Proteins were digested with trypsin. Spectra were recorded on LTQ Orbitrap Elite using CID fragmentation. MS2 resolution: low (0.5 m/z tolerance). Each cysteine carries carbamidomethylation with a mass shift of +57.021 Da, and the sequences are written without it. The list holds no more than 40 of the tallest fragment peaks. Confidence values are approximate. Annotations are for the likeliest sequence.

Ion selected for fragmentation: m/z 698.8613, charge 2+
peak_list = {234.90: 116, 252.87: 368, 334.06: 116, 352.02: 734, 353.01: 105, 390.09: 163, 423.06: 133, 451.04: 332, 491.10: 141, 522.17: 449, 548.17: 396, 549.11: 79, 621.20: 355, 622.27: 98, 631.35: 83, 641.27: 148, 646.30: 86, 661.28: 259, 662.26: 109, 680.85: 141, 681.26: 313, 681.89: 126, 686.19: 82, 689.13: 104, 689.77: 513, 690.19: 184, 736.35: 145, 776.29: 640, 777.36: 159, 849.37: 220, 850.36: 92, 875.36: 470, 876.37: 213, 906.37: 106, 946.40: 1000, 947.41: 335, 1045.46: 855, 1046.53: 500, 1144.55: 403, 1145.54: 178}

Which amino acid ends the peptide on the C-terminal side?
That is arginine (R).

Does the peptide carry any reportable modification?
No modifications to list.

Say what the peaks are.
{"390.09": "y4", "491.10": "y5", "548.17": "y6", "661.28": "y7", "776.29": "y8", "875.36": "y9", "946.40": "y10", "1045.46": "y11", "1144.55": "y12", "641.27": "y13 2+", "252.87": "b2", "352.02": "b3", "451.04": "b4", "522.17": "b5", "621.20": "b6", "736.35": "b7", "849.37": "b8", "906.37": "b9", "234.90": "b2-H2O", "334.06": "b3-H2O", "423.06": "a4", "689.77": "prec-H2O 2+", "353.01": "b3 13C", "549.11": "y6 13C", "622.27": "b6 13C", "662.26": "y7 13C", "777.36": "y8 13C", "850.36": "b8 13C", "876.37": "y9 13C", "947.41": "y10 13C", "1046.53": "y11 13C", "1145.54": "y12 13C"}

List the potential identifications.
DHVVAVDIGTGSAR
Probability: 0.99
Close rivals: none

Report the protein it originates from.
Ribulokinase (BMW22_24555, A0A1L3ZFM3, Rhizobium leguminosarum), residues 3 to 16; number of other genes with the same peptide: 18.

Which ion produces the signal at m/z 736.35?
Ion b7 is the peak at m/z 736.35: the first 7 residues (DHVVAVD), charge 1+.

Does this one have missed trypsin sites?
Missed sites: 0.

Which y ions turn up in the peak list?
y4, y5, y6, y7, y8, y9, y10, y11, y12 and y13.